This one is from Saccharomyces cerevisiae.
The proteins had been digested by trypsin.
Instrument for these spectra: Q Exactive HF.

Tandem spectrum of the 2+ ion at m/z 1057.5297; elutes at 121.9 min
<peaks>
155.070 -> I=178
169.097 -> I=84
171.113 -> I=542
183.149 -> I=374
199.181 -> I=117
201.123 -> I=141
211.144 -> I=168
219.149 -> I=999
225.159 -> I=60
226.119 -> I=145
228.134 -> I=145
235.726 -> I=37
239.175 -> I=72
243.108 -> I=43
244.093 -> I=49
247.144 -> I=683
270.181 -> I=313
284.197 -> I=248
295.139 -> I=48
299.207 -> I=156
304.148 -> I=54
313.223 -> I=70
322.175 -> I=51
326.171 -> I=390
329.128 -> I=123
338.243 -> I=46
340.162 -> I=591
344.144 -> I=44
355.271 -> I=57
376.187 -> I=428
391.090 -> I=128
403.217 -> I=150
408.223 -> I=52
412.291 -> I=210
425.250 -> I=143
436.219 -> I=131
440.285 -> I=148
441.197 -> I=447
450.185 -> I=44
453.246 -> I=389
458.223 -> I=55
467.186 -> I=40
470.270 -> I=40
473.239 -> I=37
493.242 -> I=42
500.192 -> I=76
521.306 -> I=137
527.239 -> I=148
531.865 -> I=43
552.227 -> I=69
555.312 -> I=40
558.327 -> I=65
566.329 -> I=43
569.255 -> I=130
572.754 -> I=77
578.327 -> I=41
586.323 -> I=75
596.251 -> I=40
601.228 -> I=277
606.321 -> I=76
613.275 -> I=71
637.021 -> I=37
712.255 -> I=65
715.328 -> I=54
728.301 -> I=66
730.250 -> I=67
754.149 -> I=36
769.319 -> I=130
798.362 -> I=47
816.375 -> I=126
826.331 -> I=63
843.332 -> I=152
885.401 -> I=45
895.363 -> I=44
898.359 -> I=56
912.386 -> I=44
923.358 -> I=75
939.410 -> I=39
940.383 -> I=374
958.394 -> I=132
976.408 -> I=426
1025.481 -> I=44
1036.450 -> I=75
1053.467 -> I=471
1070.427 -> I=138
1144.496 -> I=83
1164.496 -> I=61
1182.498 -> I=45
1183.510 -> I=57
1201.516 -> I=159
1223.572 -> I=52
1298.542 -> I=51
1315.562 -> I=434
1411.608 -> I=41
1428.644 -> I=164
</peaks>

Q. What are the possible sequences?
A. FVEPIDDC(cam)PAGNIIGLVGID
Assignment confidence: 99%
Lower-ranked matches: n/a

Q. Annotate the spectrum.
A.
219.149  a2
226.119  internal PAG
243.108  internal AGN
247.144  b2
270.181  internal GLV
284.197  internal IIG
304.148  y3
326.171  internal VEP
329.128  internal C(cam)PA
340.162  internal PAGN
344.144  internal IDD
376.187  b3
391.090  internal DDC(cam)
403.217  y4
441.197  internal PIDD
453.246  internal PAGNI
473.239  b4
555.312  y6-H2O
558.327  a5
566.329  internal PAGNII
586.323  b5
601.228  internal PIDDC(cam)
798.362  b7-H2O
816.375  b7
958.394  b8-H2O
976.408  b8
1144.496  b10
1183.510  b11-H2O
1201.516  b11
1298.542  b12-NH3
1315.562  b12
1411.608  b13-NH3
1428.644  b13

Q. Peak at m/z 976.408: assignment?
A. Peak at m/z 976.408, assigned b8: the first 8 residues (FVEPIDDC), charge 1+.